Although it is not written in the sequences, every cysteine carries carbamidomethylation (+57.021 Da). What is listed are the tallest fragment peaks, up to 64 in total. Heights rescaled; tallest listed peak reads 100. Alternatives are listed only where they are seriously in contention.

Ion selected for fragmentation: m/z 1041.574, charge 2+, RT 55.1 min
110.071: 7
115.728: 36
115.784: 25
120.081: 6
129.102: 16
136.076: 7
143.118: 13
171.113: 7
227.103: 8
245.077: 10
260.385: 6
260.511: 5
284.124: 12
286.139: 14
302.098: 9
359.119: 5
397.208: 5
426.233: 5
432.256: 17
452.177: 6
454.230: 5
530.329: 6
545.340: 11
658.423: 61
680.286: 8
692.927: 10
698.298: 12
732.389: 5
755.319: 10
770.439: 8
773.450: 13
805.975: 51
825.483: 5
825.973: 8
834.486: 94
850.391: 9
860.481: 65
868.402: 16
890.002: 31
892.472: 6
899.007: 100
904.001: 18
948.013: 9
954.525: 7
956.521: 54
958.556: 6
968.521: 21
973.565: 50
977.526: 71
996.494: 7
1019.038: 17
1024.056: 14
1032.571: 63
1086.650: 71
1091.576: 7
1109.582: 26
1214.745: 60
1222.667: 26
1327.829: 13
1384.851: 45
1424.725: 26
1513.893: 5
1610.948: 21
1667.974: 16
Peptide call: GIDEGPEGLKLISDIIREK
How sure: 0.99
Chemical formula: C91H156N24O31
Explained intensity: 82%
Bonds covered: 17 of 18
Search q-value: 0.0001
Measured neutral mass: 2081.133 Da
Explained peaks: 899.007 (y16²⁺), 834.486 (y15²⁺), 1086.650 (y9), 860.481 (y7), 1032.571 (p-H2O²⁺), 658.423 (y5), 1214.745 (y10), 956.521 (y17²⁺), 805.975 (y14²⁺), 973.565 (y8), 1384.851 (y12), 890.002 (y16-H2O²⁺), 1222.667 (b12), 1424.725 (b14), 1109.582 (b11), 968.521 (b18²⁺), 1610.948 (y14), 904.001 (b17²⁺), 432.256 (y3), 868.402 (b9), 129.102 (y1-H2O), 1667.974 (y15), 286.139 (b3), 773.450 (y6), 1327.829 (y11), 143.118 (a2), 698.298 (b7), 284.124 (EGP internal), 545.340 (y4), 245.077 (DE internal), 692.927 (y12²⁺), 755.319 (b8), 850.391 (b9-H2O), 302.098 (DEG internal), 948.013 (y17-NH3²⁺), 825.973 (y15-NH3²⁺), 680.286 (b7-H2O), 227.103 (PE internal), 1091.576 (b11-H2O), 171.113 (b2), 996.494 (b10), 1513.893 (y13), 397.208 (PEGL internal), 825.483 (y15-H2O²⁺)

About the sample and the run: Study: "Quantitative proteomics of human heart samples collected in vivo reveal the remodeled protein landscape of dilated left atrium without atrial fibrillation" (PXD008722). Species: Homo sapiens. Experimental condition: material: right atrium biopsy; clinical group: mitral valve regurgitation; fraction: 4. Protein cleavage by trypsin. Peptides were fragmented with HCD and the spectra were recorded on Q Exactive.